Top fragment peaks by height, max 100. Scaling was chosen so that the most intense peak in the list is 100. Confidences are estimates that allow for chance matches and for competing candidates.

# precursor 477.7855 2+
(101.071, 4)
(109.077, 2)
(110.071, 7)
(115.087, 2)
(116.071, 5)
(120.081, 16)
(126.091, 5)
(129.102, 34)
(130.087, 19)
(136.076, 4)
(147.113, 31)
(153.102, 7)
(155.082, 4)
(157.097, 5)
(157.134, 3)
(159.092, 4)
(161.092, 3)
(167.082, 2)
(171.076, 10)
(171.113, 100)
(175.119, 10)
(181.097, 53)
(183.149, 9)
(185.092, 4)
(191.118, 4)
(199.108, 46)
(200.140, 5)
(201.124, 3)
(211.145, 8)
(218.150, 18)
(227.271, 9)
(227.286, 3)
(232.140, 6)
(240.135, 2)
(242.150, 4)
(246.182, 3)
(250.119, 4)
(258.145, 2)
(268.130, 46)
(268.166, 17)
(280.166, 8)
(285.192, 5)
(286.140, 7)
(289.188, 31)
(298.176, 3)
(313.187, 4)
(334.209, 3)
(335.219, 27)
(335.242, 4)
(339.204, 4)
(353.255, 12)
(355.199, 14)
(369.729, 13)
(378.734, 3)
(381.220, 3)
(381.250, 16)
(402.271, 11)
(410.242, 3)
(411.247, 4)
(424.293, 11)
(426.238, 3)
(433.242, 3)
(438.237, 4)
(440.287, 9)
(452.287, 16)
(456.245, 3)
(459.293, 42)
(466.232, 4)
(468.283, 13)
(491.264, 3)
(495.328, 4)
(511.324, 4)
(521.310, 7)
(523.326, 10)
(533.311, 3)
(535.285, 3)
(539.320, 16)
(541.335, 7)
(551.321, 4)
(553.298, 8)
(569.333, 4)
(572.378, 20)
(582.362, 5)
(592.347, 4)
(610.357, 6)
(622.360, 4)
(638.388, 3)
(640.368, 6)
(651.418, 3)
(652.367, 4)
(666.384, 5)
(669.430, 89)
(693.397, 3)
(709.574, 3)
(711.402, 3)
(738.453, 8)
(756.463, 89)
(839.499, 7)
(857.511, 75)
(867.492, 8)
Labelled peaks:
147.113: y1
218.150: y2
289.188: y3
402.271: y4
459.293: y5
572.378: y6
669.430: y7
335.219: y7²⁺
756.463: y8
378.734: y8²⁺
857.511: y9
199.108: b2
286.140: b3
553.298: b6
666.384: b7
129.102: y1-H2O
130.087: y1-NH3
200.140: y2-H2O
201.124: y2-NH3
738.453: y8-H2O
369.729: y8-H2O²⁺
839.499: y9-H2O
181.097: b2-H2O
268.130: b3-H2O
535.285: b6-H2O
171.113: a2
258.145: a3
638.388: a7
157.097: int. SP-CO
167.082: int. SP-H2O
183.149: int. PL-CO
185.092: int. SP
211.145: int. PL
242.150: int. GLA
268.166: int. PLG
280.166: int. SPL-H2O
298.176: int. SPL
313.187: int. GLAA
355.199: int. SPLG
381.250: int. PLGL
452.287: int. PLGLA
523.326: int. PLGLAA
Best hit: PTSPLGLAAK (confident, 99%)
PTMs: none; Mass error: +2.0 ppm; Intensity explained: 75%; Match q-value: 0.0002; Precursor neutral mass: 953.556 Da; Order not fixed by the main ion series: none

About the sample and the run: Peptides were produced with trypsin as the protease. Note that fragmentation was by HCD.